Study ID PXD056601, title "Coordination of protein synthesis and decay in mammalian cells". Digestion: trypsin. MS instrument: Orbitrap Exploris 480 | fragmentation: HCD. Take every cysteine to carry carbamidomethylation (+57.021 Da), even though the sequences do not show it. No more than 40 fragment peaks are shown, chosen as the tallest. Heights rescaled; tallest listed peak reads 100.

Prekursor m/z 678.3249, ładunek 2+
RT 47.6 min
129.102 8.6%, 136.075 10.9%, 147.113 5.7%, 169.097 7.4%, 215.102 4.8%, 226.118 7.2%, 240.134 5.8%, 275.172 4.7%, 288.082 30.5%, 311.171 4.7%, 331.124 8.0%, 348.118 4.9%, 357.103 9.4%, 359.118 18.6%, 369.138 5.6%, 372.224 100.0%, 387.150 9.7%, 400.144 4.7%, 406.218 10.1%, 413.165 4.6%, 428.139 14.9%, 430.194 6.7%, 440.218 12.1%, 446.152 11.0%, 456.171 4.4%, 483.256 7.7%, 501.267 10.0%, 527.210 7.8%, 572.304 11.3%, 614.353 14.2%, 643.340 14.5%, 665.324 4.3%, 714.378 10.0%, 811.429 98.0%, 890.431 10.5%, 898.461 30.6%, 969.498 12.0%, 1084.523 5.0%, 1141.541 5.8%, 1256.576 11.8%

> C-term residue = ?
It is lysine (K).

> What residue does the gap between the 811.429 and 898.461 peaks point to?
Difference 87.032, in line with serine (S) (residue mass 87.032).

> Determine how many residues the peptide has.
The peptide has 15 residues.

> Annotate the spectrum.
147.113 (y1), 275.172 (y3), 372.224 (y4), 501.267 (y5), 572.304 (y6), 643.340 (y7), 714.378 (y8), 811.429 (y9), 406.218 (y9^2), 898.461 (y10), 969.498 (y11), 1084.523 (y12), 1141.541 (y13), 1256.576 (y14), 215.102 (b2), 387.150 (b4), 129.102 (y1-H2O), 483.256 (y5-H2O), 369.138 (b4-H2O), 527.210 (b6-H2O), 169.097 (int(PA)), 226.118 (int(PGA)), 240.134 (int(PAA)), 288.082 (int(N(+0.98)GD)), 311.171 (int(PAAA)), 331.124 (int(GDAS)), 359.118 (int(N(+0.98)GDA))

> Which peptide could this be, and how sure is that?
VN(+0.98)GDASPAAAEPGAK [secure]

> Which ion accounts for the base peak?
It is y4 at m/z 372.224: the last 4 residues (PGAK), charge 1+.

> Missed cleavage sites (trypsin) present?
No missed cleavages.

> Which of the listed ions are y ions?
y1, y3, y4, y5, y6, y7, y8, y9, y10, y11, y12, y13 and y14.